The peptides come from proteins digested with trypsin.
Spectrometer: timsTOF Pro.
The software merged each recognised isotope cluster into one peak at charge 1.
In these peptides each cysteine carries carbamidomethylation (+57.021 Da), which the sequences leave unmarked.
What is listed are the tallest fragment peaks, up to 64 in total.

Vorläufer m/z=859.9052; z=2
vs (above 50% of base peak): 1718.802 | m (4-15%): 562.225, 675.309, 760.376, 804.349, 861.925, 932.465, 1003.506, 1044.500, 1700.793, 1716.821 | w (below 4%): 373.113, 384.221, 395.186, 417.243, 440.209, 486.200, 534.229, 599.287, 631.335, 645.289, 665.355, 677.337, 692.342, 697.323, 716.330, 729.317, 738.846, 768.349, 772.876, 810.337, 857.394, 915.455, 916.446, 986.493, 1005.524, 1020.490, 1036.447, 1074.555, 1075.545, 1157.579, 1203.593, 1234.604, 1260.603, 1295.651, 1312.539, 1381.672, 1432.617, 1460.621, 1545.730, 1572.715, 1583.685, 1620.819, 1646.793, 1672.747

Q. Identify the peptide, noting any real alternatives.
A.
1. SSYSHLESYSGNFLK, 0.99

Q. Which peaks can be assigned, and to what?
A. 534.229 a5 | 562.225 b5 | 665.355 y6 | 675.309 b6 | 772.876 y13^2 | 804.349 b7 | 915.455 y8 | 1044.500 y9 | 1157.579 y10 | 1312.539 b12 | 1381.672 y12 | 1718.802 precursor

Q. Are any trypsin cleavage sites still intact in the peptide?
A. The peptide contains none.